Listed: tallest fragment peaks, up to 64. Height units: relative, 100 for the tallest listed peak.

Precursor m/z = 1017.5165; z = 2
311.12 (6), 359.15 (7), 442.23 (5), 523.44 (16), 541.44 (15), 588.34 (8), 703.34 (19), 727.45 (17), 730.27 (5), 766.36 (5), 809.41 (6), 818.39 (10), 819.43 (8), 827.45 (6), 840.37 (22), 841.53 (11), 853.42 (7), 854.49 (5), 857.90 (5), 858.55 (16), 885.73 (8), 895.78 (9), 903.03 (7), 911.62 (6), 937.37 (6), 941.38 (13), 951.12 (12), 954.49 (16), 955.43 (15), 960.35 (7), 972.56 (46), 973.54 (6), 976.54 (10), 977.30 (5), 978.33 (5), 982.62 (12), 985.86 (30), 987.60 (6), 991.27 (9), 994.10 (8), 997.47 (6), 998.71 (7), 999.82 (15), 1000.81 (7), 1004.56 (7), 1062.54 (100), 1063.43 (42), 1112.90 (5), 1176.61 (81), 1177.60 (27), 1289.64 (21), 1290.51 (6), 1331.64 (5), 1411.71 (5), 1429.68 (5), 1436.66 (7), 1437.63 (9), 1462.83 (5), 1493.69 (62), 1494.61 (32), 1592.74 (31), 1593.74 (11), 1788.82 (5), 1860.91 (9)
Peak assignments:
| m/z | ion |
|---|---|
| 359.15 | y3 |
| 588.34 | y5 |
| 703.34 | y6 |
| 818.39 | y7 |
| 1062.54 | y9 |
| 1176.61 | y10 |
| 1289.64 | y11 |
| 1436.66 | y12 |
| 1493.69 | y13 |
| 1592.74 | y14 |
| 853.42 | y15++ |
| 903.03 | y16++ |
| 442.23 | b5 |
| 541.44 | b6 |
| 858.55 | b9 |
| 972.56 | b10 |
| 1331.64 | b13 |
| 1788.82 | b17 |
| 311.12 | b4-H2O |
| 523.44 | b6-H2O |
| 727.45 | b8-H2O |
| 840.37 | b9-H2O |
| 954.49 | b10-H2O |
| 1429.68 | b14-NH3 |
| 841.53 | b9-H2O isotope |
| 973.54 | b10 isotope |
| 1063.43 | y9 isotope |
| 1177.60 | y10 isotope |
| 1290.51 | y11 isotope |
| 1494.61 | y13 isotope |
| 1593.74 | y14 isotope |
What it could be:
1. TGAVLVGM(+15.99)LNPFDDDNIAR [0.80]
2. AGTVLVGM(+15.99)LNPFDDDNIAR [0.10]
The evidence is split between these peptides.
Precursor neutral mass: 2033.018 Da

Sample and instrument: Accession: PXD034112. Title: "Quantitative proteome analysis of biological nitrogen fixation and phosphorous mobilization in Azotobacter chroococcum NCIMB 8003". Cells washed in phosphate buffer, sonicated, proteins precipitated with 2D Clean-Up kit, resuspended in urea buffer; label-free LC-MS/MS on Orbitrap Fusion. The sample: organism: Azotobacter chroococcum; strain: NCIMB 8003; material: cells. Protein cleavage by trypsin. How were the spectra acquired? On Orbitrap Fusion, using CID. Fragment tolerance: 0.5 m/z.